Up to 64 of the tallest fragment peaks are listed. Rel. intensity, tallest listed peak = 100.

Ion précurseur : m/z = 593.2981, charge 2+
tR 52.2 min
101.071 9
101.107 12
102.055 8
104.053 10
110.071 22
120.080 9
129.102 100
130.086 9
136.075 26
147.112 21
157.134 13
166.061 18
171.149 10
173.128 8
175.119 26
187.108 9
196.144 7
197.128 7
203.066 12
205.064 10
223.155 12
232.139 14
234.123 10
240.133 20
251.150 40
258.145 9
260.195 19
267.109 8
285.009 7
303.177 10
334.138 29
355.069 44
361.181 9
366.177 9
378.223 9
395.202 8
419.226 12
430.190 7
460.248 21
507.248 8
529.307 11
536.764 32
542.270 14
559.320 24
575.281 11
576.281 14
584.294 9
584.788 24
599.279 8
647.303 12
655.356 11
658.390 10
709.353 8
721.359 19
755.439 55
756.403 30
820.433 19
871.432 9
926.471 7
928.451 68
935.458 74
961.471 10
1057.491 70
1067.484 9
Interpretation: KEGDTLFYGR
Estimated probability: 0.99
Next best: none in contention
Mods: none | Precursor mass error: -0.8 ppm | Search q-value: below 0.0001 | Precursor neutral mass: 1184.582 Da | Stretches of unproven order: none
Matched peaks:
101.071 9 <?>
101.107 12 <a1+>
102.055 8 <Imm-E>
104.053 10 <?>
110.071 22 <?>
120.080 9 <Imm-F>
129.102 100 <?>
130.086 9 <?>
136.075 26 <Imm-Y>
147.112 21 <?>
157.134 13 <?>
166.061 18 <?>
171.149 10 <?>
173.128 8 <?>
175.119 26 <y1+>
187.108 9 <?>
196.144 7 <?>
197.128 7 <?>
203.066 12 <?>
205.064 10 <?>
223.155 12 <?>
232.139 14 <y2+>
234.123 10 <?>
240.133 20 <b2-H2O+>
251.150 40 <?>
258.145 9 <b2+>
260.195 19 <?>
267.109 8 <?>
285.009 7 <?>
303.177 10 <?>
334.138 29 <?>
355.069 44 <?>
361.181 9 <?>
366.177 9 <?>
378.223 9 <?>
395.202 8 <y3+>
419.226 12 <?>
430.190 7 <b4+>
460.248 21 <?>
507.248 8 <?>
529.307 11 <?>
536.764 32 <?>
542.270 14 <y4+>
559.320 24 <?>
575.281 11 <?>
576.281 14 <?>
584.294 9 <parent-H2O++>
584.788 24 <parent-NH3++>
599.279 8 <?>
647.303 12 <?>
655.356 11 <y5+>
658.390 10 <?>
709.353 8 <?>
721.359 19 <?>
755.439 55 <?>
756.403 30 <y6+>
820.433 19 <?>
871.432 9 <y7+>
926.471 7 <?>
928.451 68 <y8+>
935.458 74 <?>
961.471 10 <?>
1057.491 70 <y9+>
1067.484 9 <?>

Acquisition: Enzyme: trypsin. Fragmentation: HCD; instrument: Orbitrap Exploris 480.